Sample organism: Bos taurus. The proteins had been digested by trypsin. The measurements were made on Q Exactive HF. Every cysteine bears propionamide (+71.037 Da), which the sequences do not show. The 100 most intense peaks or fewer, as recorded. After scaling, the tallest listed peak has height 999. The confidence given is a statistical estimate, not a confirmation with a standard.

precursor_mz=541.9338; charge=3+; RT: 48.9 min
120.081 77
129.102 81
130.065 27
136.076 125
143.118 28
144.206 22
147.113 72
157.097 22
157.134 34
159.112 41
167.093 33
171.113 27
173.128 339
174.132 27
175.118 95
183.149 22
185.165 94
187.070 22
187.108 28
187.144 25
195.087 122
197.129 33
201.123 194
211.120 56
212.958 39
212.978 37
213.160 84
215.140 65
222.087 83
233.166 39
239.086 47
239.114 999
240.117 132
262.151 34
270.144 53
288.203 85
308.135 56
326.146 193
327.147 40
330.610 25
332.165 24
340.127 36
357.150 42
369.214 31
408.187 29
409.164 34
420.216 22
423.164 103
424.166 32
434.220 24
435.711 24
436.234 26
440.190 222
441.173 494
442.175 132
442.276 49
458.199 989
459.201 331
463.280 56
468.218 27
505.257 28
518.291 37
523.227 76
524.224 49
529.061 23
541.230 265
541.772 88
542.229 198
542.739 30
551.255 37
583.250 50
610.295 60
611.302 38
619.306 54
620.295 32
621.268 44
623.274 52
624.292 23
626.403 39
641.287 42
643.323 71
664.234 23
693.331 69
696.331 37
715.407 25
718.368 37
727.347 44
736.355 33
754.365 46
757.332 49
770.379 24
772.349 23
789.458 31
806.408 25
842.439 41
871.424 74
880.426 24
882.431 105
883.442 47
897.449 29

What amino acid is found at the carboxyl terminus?
Arginine, symbol R.

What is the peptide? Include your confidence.
1) THDSVTILM[Oxidation]FNSSR (prob. 90%)
2) THSDVTILM[Oxidation]FNSSR (prob. 5%)
Two adjacent residues could be the other way round.

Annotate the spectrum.
175.118 y1; 262.151 y2; 610.295 y5; 757.332 y6; 435.711 y7 2+; 693.331 y12 2+; 239.114 b2; 441.173 b4; 641.287 b6; 754.365 b7; 423.164 b4-H2O; 623.274 b6-H2O; 736.355 b7-H2O; 211.120 a2; 326.146 a3; 340.127 internal HDS; 120.081 immonium F; 240.117 b2 13C; 327.147 a3 13C; 424.166 b4-H2O 13C; 442.175 b4 13C; 611.302 y5 13C

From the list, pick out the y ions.
y1, y2, y5, y6, y7 and y12.

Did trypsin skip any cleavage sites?
Missed sites: 0.